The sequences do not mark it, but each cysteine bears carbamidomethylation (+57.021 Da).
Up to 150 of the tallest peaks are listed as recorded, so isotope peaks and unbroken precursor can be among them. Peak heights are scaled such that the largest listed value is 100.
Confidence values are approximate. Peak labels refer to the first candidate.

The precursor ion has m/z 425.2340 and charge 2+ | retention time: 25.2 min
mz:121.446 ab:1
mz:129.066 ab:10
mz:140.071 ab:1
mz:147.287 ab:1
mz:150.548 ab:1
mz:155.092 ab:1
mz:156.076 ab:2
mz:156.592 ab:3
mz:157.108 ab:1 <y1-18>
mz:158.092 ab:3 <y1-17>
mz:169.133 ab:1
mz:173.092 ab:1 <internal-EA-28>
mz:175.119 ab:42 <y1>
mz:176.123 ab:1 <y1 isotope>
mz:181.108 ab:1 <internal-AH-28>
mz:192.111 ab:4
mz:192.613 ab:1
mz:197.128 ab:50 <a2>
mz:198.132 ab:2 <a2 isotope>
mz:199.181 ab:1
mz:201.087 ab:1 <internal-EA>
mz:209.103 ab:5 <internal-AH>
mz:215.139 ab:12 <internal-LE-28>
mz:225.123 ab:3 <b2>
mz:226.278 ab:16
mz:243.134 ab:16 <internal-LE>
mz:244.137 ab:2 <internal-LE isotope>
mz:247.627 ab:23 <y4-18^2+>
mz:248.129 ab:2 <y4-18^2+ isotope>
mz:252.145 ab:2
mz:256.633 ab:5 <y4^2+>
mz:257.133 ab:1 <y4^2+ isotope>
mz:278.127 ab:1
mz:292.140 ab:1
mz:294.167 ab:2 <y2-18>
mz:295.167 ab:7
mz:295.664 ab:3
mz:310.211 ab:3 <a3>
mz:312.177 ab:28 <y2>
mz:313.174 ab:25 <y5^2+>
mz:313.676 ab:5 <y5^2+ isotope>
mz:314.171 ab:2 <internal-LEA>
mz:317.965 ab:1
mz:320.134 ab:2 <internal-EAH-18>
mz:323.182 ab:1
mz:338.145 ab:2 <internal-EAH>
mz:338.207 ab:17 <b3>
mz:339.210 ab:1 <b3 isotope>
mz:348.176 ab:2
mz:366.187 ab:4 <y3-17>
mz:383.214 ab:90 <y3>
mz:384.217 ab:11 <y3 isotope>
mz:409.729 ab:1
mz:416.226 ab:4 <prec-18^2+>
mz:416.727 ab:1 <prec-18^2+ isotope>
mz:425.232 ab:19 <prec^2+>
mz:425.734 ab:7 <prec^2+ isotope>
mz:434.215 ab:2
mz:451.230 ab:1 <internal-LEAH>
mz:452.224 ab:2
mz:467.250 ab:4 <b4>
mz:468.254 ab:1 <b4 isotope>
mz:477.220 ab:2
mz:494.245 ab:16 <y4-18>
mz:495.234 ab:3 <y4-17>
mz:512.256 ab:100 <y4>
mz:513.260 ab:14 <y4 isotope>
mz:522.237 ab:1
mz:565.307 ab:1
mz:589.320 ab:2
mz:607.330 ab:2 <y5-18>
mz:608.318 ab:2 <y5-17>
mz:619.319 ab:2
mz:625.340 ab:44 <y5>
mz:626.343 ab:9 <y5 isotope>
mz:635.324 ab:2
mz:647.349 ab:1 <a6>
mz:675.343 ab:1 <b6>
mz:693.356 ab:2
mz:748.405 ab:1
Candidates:
- [Glu->pyro-Glu]-EILEAHR (75%)
- anything else (25%)

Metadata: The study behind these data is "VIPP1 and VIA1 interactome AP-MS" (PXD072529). Species listed for the study: Synechocystis sp. PCC 6803 and Chlamydomonas reinhardtii. Recorded for this sample: extract: co-immunoprecipitation eluate, in-gel trypsin digest. Digest: trypsin. Which fragmentation method? HCD.